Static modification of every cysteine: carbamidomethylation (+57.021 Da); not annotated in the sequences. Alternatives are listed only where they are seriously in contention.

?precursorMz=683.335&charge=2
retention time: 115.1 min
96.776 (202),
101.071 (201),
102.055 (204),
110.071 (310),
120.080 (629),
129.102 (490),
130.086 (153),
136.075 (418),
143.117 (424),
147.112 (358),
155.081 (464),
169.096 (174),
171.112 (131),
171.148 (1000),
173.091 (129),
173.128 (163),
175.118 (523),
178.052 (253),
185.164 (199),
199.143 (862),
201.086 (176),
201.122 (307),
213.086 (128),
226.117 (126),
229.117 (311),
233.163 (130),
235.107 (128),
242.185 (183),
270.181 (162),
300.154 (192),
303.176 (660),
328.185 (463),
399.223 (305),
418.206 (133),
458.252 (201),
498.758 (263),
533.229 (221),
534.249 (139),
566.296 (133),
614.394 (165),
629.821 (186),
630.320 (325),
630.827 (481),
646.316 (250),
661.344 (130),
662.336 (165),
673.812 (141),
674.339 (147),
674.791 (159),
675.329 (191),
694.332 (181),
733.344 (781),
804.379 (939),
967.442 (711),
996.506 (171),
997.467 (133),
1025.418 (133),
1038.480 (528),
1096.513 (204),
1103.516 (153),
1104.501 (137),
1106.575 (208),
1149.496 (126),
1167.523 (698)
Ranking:
* VVEAYASLDDQR, 99%
Modified residues: none
Calculated mass: 1364.6572 Da
Intensity explained: 54%
Bond coverage: 10 of 11
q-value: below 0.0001
Residues whose order the peaks leave open: none
Assigned peaks:
imm Q	101.071
imm E	102.055
imm Y	136.075
a2	171.148
internal EA-28	173.091
internal SL-28	173.128
y1	175.118
b2	199.143
internal EA	201.086
internal SL	201.122
internal VE	229.117
internal AY	235.107
internal VEA	300.154
y2	303.176
b3	328.185
b4	399.223
y3	418.206
y4	533.229
y5	646.316
y6	733.344
y7	804.379
y8	967.442
y9	1038.480
y10	1167.523

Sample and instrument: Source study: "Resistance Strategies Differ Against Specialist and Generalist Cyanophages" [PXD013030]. Experimental condition: organism: Synechococcus; treatment: cyanophage infection. Enzyme used for proteolysis: trypsin. How were the spectra acquired? On Q Exactive, using HCD.